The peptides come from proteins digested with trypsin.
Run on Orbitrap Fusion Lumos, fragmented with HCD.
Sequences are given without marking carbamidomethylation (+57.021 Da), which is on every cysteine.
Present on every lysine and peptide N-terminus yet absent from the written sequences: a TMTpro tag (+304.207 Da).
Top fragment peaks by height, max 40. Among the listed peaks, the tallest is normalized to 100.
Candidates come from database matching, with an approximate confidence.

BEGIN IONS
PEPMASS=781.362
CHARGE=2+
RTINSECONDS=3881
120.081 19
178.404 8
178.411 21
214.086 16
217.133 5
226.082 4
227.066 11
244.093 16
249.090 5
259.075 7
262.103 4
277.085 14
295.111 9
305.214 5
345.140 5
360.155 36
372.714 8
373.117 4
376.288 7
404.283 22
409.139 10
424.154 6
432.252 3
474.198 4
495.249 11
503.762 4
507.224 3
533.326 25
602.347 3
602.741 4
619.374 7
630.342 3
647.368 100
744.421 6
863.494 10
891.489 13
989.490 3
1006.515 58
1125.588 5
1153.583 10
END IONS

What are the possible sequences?
VENPFDFM(ox)EN - secure

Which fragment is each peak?
120.081 (imm. F), 244.093 (y2-H2O), 249.090 (int(M(ox)E-CO)), 259.075 (int(M(ox)E-H2O)), 262.103 (y2), 277.085 (int(M(ox)E)), 295.111 (int(FM(ox))), 305.214 (intact tag), 345.140 (y3-CH4SO), 360.155 (int(PFD)), 376.288 (a1), 404.283 (b1), 409.139 (y3), 424.154 (int(FM(ox)E)), 474.198 (int(NPFD)), 507.224 (int(PFDF)), 533.326 (b2), 619.374 (a3), 630.342 (b3-NH3), 647.368 (b3), 744.421 (b4), 863.494 (a5), 891.489 (b5), 989.490 (b6-NH3), 1006.515 (b6), 1125.588 (a7), 1153.583 (b7)

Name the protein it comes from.
Ribonucleoside-diphosphate reductase subunit M2 (RRM2, P31350), residues 343 to 352.